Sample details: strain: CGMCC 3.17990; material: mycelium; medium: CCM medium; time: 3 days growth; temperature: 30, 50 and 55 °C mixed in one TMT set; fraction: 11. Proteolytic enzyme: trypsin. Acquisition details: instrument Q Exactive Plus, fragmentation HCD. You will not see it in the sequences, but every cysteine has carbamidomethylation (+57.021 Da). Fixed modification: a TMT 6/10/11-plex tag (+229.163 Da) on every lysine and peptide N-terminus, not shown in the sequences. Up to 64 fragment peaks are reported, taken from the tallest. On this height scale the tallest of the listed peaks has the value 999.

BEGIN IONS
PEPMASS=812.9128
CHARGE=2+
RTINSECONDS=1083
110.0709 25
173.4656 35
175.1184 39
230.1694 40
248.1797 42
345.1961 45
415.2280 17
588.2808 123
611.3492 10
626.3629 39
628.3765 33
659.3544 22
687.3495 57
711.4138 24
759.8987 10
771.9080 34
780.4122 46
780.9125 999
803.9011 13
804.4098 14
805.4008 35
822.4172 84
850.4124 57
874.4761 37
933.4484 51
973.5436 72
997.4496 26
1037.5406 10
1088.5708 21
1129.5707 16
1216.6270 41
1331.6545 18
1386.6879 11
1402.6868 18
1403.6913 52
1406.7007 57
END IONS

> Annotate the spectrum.
175.1184 = y1 | 628.3765 = y6 | 1037.5406 = y9 | 345.1961 = b1 | 588.2808 = b3 | 687.3495 = b4 | 850.4124 = b5 | 997.4496 = b6 | 415.2280 = y4-NH3 | 611.3492 = y6-NH3 | 711.4138 = y7-CH4SO | 874.4761 = y8-CH4SO | 973.5436 = y9-CH4SO | 1088.5708 = y10-CH4SO | 1216.6270 = y11-CH4SO | 933.4484 = b6-CH4SO | 1129.5707 = b8-CH4SO | 659.3544 = a4 | 822.4172 = a5 | 780.9125 = precursor-CH4SO++ | 803.9011 = precursor-H2O++ | 230.1694 = whole tag | 804.4098 = precursor-H2O++ iso1

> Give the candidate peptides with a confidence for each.
1) DQDVYM(ox)PVSGLR (secure)

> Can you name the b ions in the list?
b1, b3, b4, b5 and b6.

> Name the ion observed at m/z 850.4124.
The ion b5 gives the peak at m/z 850.4124; it corresponds to the first 5 residues (DQDVY), charge 1+.

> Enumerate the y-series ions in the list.
y1, y6 and y9.

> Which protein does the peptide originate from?
Aminopeptidase (CTHT_0067310, G0SGR7, Chaetomium thermophilum), residues 775 to 786.